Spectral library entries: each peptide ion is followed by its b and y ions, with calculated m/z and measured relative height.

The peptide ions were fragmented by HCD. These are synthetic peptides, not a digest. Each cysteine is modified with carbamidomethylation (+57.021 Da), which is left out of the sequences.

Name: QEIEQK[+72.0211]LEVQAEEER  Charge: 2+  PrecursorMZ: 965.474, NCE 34
175.1190 : 29.0% y1+
258.1085 : 67.1% b2+
304.1616 : 32.2% y2+
371.1925 : 23.4% b3+
433.2041 : 34.1% y3+
633.2839 : 25.8% y5+
761.3424 : 40.3% y6+
860.4108 : 64.4% y7+
989.4534 : 95.3% y8+
1102.5375 : 100.0% y9+
1302.6536 : 57.5% y10+
1430.7122 : 28.1% y11+
1559.7548 : 29.9% y12+

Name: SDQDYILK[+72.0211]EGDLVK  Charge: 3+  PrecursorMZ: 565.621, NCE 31
147.1128 : 42.5% y1+
203.0663 : 1.8% b2+
246.1812 : 19.7% y2+
359.2653 : 15.8% y3+
430.7398 : 23.7% y7++
474.2922 : 4.0% y4+
487.2819 : 38.7% y8++
518.2533 : 1.4% b8++
531.3137 : 39.0% y5+
543.8239 : 8.9% y9++
611.2853 : 1.1% b10++
660.3563 : 93.4% y6+
722.2991 : 4.3% b6+
725.3408 : 0.4% b12++
860.4724 : 100.0% y7+
973.5565 : 40.9% y8+

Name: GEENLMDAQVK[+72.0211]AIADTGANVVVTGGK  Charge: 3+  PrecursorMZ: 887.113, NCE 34
147.1128 : 15.0% y1+
187.0713 : 35.3% b2+
204.1343 : 17.5% y2+
261.1557 : 28.4% y3+
316.1139 : 11.2% b3+
362.2034 : 82.0% y4+
430.1569 : 20.4% b4+
461.2718 : 67.4% y5+
543.2409 : 37.4% b5+
560.3402 : 61.0% y6+
659.4086 : 16.3% y7+
674.2814 : 15.8% b6+
773.4516 : 33.9% y8+
789.3083 : 6.6% b7+
844.4887 : 23.7% y9+
860.3455 : 13.3% b8+
901.5101 : 71.2% y10+
988.4041 : 15.9% b9+
1002.5579 : 42.9% y11+
1087.4724 : 22.4% b10+
1117.5848 : 85.6% y12+
1188.6219 : 100.0% y13+
1287.5885 : 6.2% b11+
1301.7059 : 25.1% y14+
1358.6256 : 16.6% b12+
1372.7430 : 28.3% y15+
1471.7097 : 5.0% b13+
1572.8591 : 7.2% y16+

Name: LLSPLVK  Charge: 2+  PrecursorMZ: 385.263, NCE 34
147.1128 : 40.4% y1+
227.1754 : 38.1% b2+
228.6627 : 10.4% y4++
246.1812 : 93.3% y2+
314.2074 : 4.7% b3+
359.2653 : 21.3% y3+
411.2602 : 16.0% b4+
456.3181 : 100.0% y4+
543.3501 : 96.5% y5+
656.4341 : 33.3% y6+

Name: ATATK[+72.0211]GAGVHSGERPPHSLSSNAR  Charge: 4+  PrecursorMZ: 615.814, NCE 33
173.0921 : 37.4% b2+
175.1190 : 6.3% y1+
246.1561 : 1.2% y2+
345.1768 : 2.6% b4+
360.1990 : 1.6% y3+
533.2755 : 7.8% y10++
534.2631 : 6.8% y5+
544.6047 : 27.4% y15+++
596.6347 : 16.3% y17+++
611.3260 : 7.7% y11++
620.3018 : 12.7% b13++
620.3137 : 12.7% y18+++
639.3209 : 100.0% y19+++
647.3471 : 4.3% y6+
675.8473 : 2.4% y12++
701.0189 : 3.4% b21+++
704.3580 : 29.0% y13++
706.0262 : 92.2% y20+++
734.3792 : 18.7% y7+
739.7088 : 70.3% y21+++
747.8740 : 82.5% y14++
763.3879 : 71.5% y22+++
795.4052 : 1.7% b16++
797.0704 : 7.2% y23+++
816.4035 : 89.3% y15++
865.9377 : 12.0% y16++
871.4380 : 1.9% y8+
894.4484 : 36.2% y17++
929.9670 : 14.6% y18++
958.4777 : 75.5% y19++
1058.5358 : 10.9% y20++
1065.5436 : 10.2% y10+
1109.0596 : 1.4% y21++

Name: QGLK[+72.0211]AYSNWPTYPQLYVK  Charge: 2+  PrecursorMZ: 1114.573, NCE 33
147.1128 : 13.5% y1+
186.0873 : 18.1% b2+
246.1812 : 16.4% y2+
299.1714 : 50.7% b3+
409.2445 : 23.4% y3+
499.2875 : 15.8% b4+
522.3286 : 16.0% y4+
570.3246 : 9.7% b5+
733.3879 : 4.0% b6+
747.4399 : 100.0% y6+
748.3826 : 5.0% y12++
910.5033 : 10.6% y7+
1108.6038 : 54.2% y9+
1294.6830 : 8.1% y10+
1495.7579 : 6.7% y12+
1658.8213 : 5.9% y13+

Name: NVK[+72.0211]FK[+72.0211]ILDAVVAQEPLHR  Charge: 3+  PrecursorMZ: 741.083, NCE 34
175.1190 : 25.8% y1+
214.1186 : 17.2% b2+
261.6610 : 2.6% y4++
312.1779 : 11.6% y2+
381.2133 : 9.9% b5++
390.2116 : 2.4% y6++
414.2347 : 48.6% b3+
425.2619 : 1.2% y3+
425.7301 : 7.4% y7++
437.7553 : 5.9% b6++
475.2643 : 9.1% y8++
494.2973 : 3.1% b7++
522.3147 : 70.6% y4+
524.7985 : 1.7% y9++
551.8108 : 5.4% b8++
561.3031 : 10.4% b4+
587.3293 : 5.4% b9++
636.8635 : 1.2% b10++
651.3573 : 29.3% y5+
674.3726 : 4.2% y12++
730.9146 : 3.6% y13++
761.4192 : 23.6% b5+
779.4158 : 45.3% y6+
830.9727 : 3.4% y14++
850.4530 : 100.0% y7+
850.4669 : 100.0% b14++
874.5033 : 20.7% b6+
904.5069 : 2.7% y15++
949.5214 : 91.9% y8+
987.5873 : 3.2% b7+
1004.5649 : 4.4% y16++
1048.5898 : 28.9% y9+
1102.6143 : 6.4% b8+
1119.6270 : 23.2% y10+
1173.6514 : 9.7% b9+
1234.6538 : 38.2% y11+
1272.7198 : 1.4% b10+
1347.7379 : 30.3% y12+
1460.8220 : 17.5% y13+
1660.9381 : 3.2% y14+

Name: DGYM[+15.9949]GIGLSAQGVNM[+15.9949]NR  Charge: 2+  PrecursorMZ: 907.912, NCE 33
175.1190 : 42.5% y1+
289.1619 : 14.0% y2+
336.1190 : 49.2% b3+
436.1973 : 7.1% y3+
483.1544 : 18.0% b4+
540.1759 : 29.6% b5+
550.2402 : 35.7% y4+
649.3086 : 5.9% y5+
653.2599 : 11.7% b6+
706.3301 : 28.9% y6+
823.3655 : 6.6% b8+
834.3887 : 25.2% y7+
905.4258 : 20.7% y8+
992.4578 : 68.4% y9+
1105.5419 : 15.4% y10+
1162.5634 : 100.0% y11+
1275.6473 : 6.5% y12+
1332.6688 : 26.8% y13+

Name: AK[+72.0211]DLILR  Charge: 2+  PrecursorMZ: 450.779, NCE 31
175.1190 : 23.4% y1+
272.1605 : 22.1% b2+
288.2030 : 14.6% y2+
387.1874 : 12.9% b3+
401.2871 : 12.3% y3+
415.2607 : 12.7% y6++
500.2715 : 3.2% b4+
514.3712 : 28.2% y4+
629.3981 : 100.0% y5+
726.4396 : 0.1% b6+
829.5142 : 6.9% y6+

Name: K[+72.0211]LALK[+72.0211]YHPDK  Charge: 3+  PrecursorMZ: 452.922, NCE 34
147.1128 : 35.7% y1+
180.0999 : 1.1% y3++
248.6293 : 2.0% y4++
262.1397 : 21.6% y2+
314.2074 : 31.1% b2+
330.1610 : 7.5% y5++
359.1925 : 100.0% y3+
385.2445 : 50.3% b3+
430.2191 : 11.6% y6++
486.7611 : 18.5% y7++
496.2514 : 19.7% y4+
498.3286 : 5.4% b4+
522.2797 : 11.6% y8++
548.3135 : 9.1% b8++
578.8217 : 3.0% y9++
659.3148 : 35.8% y5+
859.4308 : 60.1% y6+
972.5149 : 19.5% y7+
1043.5520 : 14.1% y8+

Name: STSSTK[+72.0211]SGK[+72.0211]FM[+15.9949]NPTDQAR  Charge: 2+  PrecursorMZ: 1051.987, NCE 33
175.1190 : 42.3% y1+
189.0870 : 9.6% b2+
246.1561 : 10.2% y2+
374.2146 : 39.0% y3+
489.2416 : 15.4% y4+
687.3420 : 100.0% y6+
801.3849 : 58.3% y7+
948.4203 : 29.5% y8+
1095.4888 : 55.0% y9+
1352.6263 : 35.3% y11+
1439.6583 : 55.3% y12+
1639.7744 : 12.5% y13+

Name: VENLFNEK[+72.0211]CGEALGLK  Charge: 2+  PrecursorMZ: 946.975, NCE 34
147.1128 : 31.7% y1+
229.1183 : 59.7% b2+
260.1969 : 11.9% y2+
317.2183 : 33.3% y3+
343.1612 : 100.0% b3+
430.3024 : 25.6% y4+
456.2453 : 17.9% b4+
501.3395 : 33.4% y5+
603.3137 : 9.4% b5+
630.3821 : 6.6% y6+
687.4036 : 28.6% y7+
717.3566 : 3.9% b6+

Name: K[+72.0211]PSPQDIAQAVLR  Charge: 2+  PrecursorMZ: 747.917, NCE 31
175.1190 : 42.2% y1+
288.2030 : 25.5% y2+
298.1761 : 53.8% b2+
385.2082 : 87.0% b3+
387.2714 : 7.6% y3+
455.2375 : 5.7% b8++
458.3085 : 11.4% y4+
507.2906 : 2.7% y9++
555.8170 : 66.7% y10++
586.3671 : 12.4% y5+
599.3329 : 32.4% y11++
604.3195 : 5.0% b11++
610.3195 : 3.4% b5+
647.8593 : 20.8% y12++
657.4042 : 39.9% y6+
725.3464 : 9.3% b6+
770.4883 : 23.6% y7+
838.4305 : 8.1% b7+
885.5153 : 42.3% y8+
909.4677 : 1.0% b8+
1013.5738 : 11.3% y9+
1037.5262 : 2.1% b9+
1110.6266 : 100.0% y10+
1197.6586 : 49.2% y11+
1207.6317 : 1.8% b11+
1294.7114 : 35.8% y12+
1320.7158 : 7.1% b12+